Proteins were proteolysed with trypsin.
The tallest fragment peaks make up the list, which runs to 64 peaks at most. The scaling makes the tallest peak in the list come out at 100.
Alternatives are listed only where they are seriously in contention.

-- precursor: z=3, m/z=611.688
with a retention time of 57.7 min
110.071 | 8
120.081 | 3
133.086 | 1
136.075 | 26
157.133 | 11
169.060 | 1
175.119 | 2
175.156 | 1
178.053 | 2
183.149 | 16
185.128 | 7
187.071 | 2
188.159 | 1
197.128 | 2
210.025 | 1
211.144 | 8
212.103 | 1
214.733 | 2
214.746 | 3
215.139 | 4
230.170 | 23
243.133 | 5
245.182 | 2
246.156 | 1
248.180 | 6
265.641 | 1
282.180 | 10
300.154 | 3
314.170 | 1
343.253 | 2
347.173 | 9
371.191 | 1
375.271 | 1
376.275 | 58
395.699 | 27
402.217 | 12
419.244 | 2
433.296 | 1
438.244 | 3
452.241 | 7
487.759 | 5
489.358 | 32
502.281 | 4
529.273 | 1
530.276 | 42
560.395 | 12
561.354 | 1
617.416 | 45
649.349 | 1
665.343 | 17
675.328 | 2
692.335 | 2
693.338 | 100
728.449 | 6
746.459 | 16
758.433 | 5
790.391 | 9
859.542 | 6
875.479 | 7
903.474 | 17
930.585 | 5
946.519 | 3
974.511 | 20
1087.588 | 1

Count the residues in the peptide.
It has 13 residues.

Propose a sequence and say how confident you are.
1) (tmt)-GDQYPIALEGALK(tmt) (firm, 99%)

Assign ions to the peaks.
Imm-Y 136.075
internal IA-CO 157.133
internal EG-H2O 169.060
internal PI-CO 183.149
internal IA 185.128
internal EG 187.071
internal PI 211.144
internal LE-CO 215.139
tag ion 230.170
internal LE 243.133
y2++ 245.182
internal PIA 282.180
internal LEG 300.154
internal ALE 314.170
internal ALEG 371.191
y1 376.275
b2 402.217
y2 489.358
a3 502.281
b3 530.276
y3 560.395
y4 617.416
a4 665.343
b4-H2O 675.328
b4 693.338
y5-H2O 728.449
y5 746.459
b5 790.391
y6 859.542
a6 875.479
b6 903.474
y7 930.585
a7 946.519
b7 974.511
b8 1087.588

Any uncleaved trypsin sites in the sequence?
No, none.